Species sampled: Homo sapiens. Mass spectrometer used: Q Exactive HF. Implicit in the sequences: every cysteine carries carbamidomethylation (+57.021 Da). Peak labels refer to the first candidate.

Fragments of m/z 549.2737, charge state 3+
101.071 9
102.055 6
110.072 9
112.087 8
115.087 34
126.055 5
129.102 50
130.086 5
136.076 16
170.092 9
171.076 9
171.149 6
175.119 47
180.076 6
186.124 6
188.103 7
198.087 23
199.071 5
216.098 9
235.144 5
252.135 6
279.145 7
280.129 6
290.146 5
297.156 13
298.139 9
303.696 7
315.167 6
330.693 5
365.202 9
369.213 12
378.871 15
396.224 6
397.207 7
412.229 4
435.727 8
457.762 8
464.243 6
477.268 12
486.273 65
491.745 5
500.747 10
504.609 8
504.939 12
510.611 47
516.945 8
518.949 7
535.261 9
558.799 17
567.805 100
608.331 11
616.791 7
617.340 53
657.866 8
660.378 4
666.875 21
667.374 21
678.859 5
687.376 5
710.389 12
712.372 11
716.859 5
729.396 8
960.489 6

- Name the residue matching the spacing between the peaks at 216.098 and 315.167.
  A residue mass of 99.068, that of valine (V), matches the observed gap of 99.069.

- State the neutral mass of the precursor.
  1644.799 Da, i.e. (m/z − 1.00728) × 3.

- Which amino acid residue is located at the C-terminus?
  Arginine, written R.

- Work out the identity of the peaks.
  y1 +R 175.119, y2 +D 290.146, y5 +TIR 660.378, y5++ 330.693, y9++ 535.261, y10++ +Y 616.791, b2 +QS 216.098, b3 +V 315.167, y6-H3PO4 729.396, y6-H3PO4++ 365.202, y8-H3PO4++ 457.762, y9-H3PO4++ 486.273, y10-H3PO4++ 567.805, y11-H3PO4++ 617.340, y12-H3PO4++ 666.875, y13-H3PO4++ 710.389, b2-H2O 198.087, b2-NH3 199.071, b3-H2O 297.156, b3-NH3 298.139, b4-H2O 396.224, b4-NH3 397.207, a1 101.071, a2 188.103, internal-GK 186.124, imm R-NH3 112.087, imm Y 136.076, y12-H3PO4++ M+1 667.374

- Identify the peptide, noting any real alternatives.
  QSVVYGGKS(+79.97)TIRDR
Confidence in the match: 0.95

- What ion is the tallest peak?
  At m/z 567.805: y10-H3PO4++, corresponding to the last 10 residues (YGGKSTIRDR), charge 2+ after loss of phosphoric acid.

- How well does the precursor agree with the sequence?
  The computed m/z is 549.2734; the error is therefore +0.5 ppm.

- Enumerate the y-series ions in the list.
  y1, y2, y5, y9 and y10.